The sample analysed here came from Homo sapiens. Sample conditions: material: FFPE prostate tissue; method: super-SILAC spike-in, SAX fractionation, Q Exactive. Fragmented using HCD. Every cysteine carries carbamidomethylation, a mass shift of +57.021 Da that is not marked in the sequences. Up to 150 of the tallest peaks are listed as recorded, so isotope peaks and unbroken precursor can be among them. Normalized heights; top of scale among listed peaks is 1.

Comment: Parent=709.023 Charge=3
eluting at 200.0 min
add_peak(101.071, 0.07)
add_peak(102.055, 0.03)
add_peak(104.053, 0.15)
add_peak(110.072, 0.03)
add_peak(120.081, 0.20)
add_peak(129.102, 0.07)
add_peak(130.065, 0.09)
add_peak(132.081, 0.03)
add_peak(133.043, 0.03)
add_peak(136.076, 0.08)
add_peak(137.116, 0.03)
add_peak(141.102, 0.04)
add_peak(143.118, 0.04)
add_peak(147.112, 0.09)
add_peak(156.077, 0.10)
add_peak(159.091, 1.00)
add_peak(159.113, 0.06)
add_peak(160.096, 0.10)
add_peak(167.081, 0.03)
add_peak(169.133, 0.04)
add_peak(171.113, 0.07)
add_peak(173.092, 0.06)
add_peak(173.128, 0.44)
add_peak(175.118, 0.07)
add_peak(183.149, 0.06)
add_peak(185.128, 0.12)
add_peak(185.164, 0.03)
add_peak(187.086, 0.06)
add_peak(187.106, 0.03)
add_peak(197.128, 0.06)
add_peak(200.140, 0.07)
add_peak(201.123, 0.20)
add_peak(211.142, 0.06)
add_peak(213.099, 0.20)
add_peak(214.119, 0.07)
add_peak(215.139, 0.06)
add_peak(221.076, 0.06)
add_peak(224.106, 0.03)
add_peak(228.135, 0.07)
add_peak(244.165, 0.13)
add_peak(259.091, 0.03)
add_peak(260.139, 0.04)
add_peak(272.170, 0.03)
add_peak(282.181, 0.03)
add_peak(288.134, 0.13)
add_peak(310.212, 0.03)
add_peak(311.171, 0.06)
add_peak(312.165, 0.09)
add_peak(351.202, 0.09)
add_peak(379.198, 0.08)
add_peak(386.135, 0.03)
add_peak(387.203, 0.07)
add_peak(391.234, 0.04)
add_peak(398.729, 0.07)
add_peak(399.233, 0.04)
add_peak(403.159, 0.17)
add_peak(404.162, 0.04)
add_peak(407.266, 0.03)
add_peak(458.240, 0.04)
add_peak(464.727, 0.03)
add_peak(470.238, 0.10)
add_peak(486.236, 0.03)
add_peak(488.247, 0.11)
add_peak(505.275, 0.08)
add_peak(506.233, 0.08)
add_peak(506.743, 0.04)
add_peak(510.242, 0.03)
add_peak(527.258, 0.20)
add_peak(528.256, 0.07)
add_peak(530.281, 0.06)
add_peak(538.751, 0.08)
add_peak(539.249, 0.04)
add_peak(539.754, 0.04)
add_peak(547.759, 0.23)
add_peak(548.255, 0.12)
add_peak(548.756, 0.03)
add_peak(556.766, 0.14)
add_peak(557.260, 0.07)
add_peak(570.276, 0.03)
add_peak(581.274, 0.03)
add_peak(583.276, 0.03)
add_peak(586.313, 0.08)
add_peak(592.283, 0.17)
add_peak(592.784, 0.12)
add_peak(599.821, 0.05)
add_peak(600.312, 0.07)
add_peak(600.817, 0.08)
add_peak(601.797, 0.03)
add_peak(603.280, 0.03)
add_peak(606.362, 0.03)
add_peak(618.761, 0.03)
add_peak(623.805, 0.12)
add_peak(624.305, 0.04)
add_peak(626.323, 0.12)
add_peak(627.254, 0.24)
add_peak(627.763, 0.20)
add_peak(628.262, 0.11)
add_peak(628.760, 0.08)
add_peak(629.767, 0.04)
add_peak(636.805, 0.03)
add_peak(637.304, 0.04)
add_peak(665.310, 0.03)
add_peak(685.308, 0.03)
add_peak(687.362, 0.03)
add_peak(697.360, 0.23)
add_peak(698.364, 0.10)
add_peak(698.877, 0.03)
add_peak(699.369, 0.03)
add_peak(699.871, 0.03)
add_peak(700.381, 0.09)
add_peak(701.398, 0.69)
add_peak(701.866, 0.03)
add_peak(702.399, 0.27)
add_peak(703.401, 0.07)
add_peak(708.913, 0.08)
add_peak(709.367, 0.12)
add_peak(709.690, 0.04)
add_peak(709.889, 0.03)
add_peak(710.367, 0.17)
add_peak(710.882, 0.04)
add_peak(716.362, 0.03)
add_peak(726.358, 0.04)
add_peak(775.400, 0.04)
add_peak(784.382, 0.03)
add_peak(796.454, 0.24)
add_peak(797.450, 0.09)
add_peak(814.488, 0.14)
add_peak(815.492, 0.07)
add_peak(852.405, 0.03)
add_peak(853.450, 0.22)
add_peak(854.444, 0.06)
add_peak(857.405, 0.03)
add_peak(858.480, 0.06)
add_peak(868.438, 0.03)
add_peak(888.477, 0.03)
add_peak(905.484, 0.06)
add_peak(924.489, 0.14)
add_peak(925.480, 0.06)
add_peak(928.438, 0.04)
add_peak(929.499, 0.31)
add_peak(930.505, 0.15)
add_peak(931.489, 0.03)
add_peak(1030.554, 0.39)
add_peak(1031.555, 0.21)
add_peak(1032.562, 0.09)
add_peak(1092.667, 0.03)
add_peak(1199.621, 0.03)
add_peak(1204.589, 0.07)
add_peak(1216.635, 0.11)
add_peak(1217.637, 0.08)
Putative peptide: QPGLMAQMATTAAGVAVGSAVGH (0.99)
Modifications: none
Molecular formula: C89H149N27O29S2
Cleavages seen: 12 of 22
Measured neutral mass: 2124.047 Da
Fragment annotation: 101.071 -> a(1), 104.053 -> imm(M), 110.072 -> imm(H), 156.077 -> y(1), 213.099 -> y(2), 312.165 -> y(3), 379.198 -> b(4)-NH3, 470.238 -> y(5), 510.242 -> b(5)-NH3, 527.258 -> b(5), 581.274 -> b(6)-NH3, 626.323 -> y(7), 697.360 -> y(8), 698.364 -> a(7), 699.369 -> a(7) 13C, 726.358 -> b(7), 853.450 -> y(10), 857.405 -> b(8), 924.489 -> y(11), 928.438 -> b(9)